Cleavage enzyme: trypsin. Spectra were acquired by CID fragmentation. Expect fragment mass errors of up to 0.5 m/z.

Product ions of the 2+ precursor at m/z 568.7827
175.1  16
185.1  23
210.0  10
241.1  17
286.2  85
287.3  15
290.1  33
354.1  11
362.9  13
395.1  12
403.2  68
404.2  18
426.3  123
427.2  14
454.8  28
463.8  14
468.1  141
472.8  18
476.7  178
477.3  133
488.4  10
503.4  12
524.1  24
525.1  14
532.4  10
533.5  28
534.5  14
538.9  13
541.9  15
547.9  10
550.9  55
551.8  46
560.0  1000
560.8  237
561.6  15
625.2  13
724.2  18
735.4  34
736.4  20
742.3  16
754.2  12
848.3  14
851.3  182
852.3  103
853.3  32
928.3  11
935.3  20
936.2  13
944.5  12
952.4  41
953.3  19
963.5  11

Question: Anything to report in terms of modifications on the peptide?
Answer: None to report.

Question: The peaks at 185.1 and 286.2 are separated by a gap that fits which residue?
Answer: Gap: 101.1 | Match: threonine (T) | Residue mass: 101.0

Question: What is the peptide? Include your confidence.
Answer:
#1 LATPETEYGR	0.99

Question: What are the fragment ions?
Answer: 524.1 is y(4)+, 851.3 is y(7)+, 426.3 is y(7)++, 952.4 is y(8)+, 476.7 is y(8)++, 185.1 is b(2)+, 286.2 is b(3)+, 935.3 is y(8)-NH3+, 560.0 is parent-H2O++, 852.3 is y(7)+ iso1, 936.2 is y(8)-NH3+ iso1, 953.3 is y(8)+ iso1

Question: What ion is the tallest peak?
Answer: m/z 560.0 corresponds to parent-H2O++, i.e. the whole peptide after loss of water.

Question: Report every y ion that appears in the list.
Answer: y4, y7 and y8.